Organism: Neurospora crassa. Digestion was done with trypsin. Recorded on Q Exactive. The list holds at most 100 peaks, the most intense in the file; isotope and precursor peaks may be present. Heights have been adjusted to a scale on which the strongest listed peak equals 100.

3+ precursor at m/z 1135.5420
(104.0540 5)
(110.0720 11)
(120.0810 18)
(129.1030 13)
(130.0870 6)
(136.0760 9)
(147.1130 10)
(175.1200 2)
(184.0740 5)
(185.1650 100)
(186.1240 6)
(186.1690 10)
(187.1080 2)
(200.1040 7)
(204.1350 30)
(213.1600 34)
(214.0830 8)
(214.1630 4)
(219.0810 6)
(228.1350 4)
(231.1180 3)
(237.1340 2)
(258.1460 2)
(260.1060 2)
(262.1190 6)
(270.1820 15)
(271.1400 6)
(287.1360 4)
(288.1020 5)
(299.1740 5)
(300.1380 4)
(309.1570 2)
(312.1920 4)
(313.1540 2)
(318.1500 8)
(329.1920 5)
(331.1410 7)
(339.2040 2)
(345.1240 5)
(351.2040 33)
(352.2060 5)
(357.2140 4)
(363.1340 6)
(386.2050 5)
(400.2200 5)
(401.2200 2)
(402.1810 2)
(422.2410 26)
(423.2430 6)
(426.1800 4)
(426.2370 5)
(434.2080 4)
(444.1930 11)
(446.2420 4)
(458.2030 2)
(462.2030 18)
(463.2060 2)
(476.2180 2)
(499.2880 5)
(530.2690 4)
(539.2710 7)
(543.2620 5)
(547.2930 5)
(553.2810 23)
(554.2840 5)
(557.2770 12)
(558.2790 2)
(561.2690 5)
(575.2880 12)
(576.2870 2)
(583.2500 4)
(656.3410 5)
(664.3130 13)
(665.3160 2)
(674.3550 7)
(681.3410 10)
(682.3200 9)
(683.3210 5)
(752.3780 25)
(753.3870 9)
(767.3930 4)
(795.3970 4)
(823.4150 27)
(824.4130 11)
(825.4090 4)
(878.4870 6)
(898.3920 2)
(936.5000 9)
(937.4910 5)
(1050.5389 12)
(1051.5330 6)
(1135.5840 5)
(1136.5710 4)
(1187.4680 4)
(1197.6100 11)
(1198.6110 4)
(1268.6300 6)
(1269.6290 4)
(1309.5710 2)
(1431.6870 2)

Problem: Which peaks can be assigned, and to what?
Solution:
m/z 147.11: y1+ +K
m/z 204.14: y2+ +G
m/z 351.20: y3+ +F
m/z 422.24: y4+ +A
m/z 553.28: y5+ +M
m/z 681.34: y6+ +Q
m/z 752.38: y7+ +A
m/z 823.42: y8+ +A
m/z 936.50: y9+ +L
m/z 1050.54: y10+ +N
m/z 1197.61: y11+ +F
m/z 213.16: b2+ +VI
m/z 270.18: b3+ +G
m/z 357.21: b4+ +S
m/z 575.29: b6+ +SM
m/z 674.36: b7+ +V
m/z 129.10: y1-H2O+
m/z 130.09: y1-NH3+
m/z 186.12: y2-H2O+
m/z 187.11: y2-NH3+
m/z 664.31: y6-NH3+
m/z 339.20: b4-H2O+
m/z 426.24: b5-H2O+
m/z 557.28: b6-H2O+
m/z 656.34: b7-H2O+
m/z 185.17: a2+
m/z 547.29: a6+
m/z 200.10: int. AQ
m/z 219.08: int. SM
m/z 228.14: int. NL
m/z 231.12: int. MV
m/z 237.13: int. HV
m/z 258.15: int. IGS
m/z 260.11: int. QM
m/z 262.12: int. FN
m/z 271.14: int. AAQ
m/z 299.17: int. NLA
m/z 300.14: int. SMV-H2O
m/z 318.15: int. SMV
m/z 363.13: int. GSSM
m/z 402.18: int. AAQM
m/z 446.24: int. AFNL
m/z 104.05: imm M
m/z 110.07: imm H
m/z 120.08: imm F
m/z 136.08: imm Y
m/z 186.17: a2+ isotope
m/z 214.16: b2+ isotope
m/z 352.21: y3+ isotope
m/z 423.24: y4+ isotope
m/z 554.28: y5+ isotope
m/z 558.28: b6-H2O+ isotope
m/z 576.29: b6+ isotope
m/z 665.32: y6-NH3+ isotope
m/z 753.39: y7+ isotope
m/z 824.41: y8+ isotope
m/z 825.41: y8+ 2nd isotope
m/z 1051.53: y10+ isotope
m/z 1198.61: y11+ isotope

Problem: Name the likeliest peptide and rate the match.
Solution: VIGSSMVITDGATHVTDSSDYAFNLAAQMAFGK
Match probability: 99%

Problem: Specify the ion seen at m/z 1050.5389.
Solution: The peak at m/z 1050.5389 is the ion y10+, which here means the last 10 residues (NLAAQMAFGK), charge 1+.